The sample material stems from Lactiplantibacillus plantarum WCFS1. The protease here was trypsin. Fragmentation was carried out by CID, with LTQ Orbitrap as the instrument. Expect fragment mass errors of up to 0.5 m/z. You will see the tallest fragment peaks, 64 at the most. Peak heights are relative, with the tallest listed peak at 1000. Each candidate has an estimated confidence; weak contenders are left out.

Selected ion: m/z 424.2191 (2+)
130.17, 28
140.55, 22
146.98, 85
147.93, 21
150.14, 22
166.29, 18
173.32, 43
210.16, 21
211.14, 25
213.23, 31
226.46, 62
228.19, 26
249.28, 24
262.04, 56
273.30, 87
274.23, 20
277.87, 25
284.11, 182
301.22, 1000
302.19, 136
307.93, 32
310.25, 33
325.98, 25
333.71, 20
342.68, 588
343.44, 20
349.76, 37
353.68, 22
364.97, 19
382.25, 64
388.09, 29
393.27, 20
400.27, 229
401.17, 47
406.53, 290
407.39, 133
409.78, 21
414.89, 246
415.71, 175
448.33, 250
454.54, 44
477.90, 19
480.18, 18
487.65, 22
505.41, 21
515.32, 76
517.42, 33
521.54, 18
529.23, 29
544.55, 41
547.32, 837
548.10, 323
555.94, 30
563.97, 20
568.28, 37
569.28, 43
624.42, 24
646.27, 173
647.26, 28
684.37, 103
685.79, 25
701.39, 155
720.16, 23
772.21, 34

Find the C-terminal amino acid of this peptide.
Residue: lysine (K).

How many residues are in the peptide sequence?
A total of 7 residues.

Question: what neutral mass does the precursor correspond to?
First m/z − 1.00728, then × 2: 846.424 Da.

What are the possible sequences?
1) YHVSVDK [99%]

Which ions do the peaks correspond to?
y1-NH3+	130.17
y1+	146.98
a2+	273.30
b2-NH3+	284.11
b2+	301.22
y6++	342.68
b3-H2O+	382.25
b3+	400.27
b3+ isotope	401.17
y4+	448.33
y5-H2O+	529.23
y5+	547.32
b5-H2O+	568.28
y6+	684.37
b6+	701.39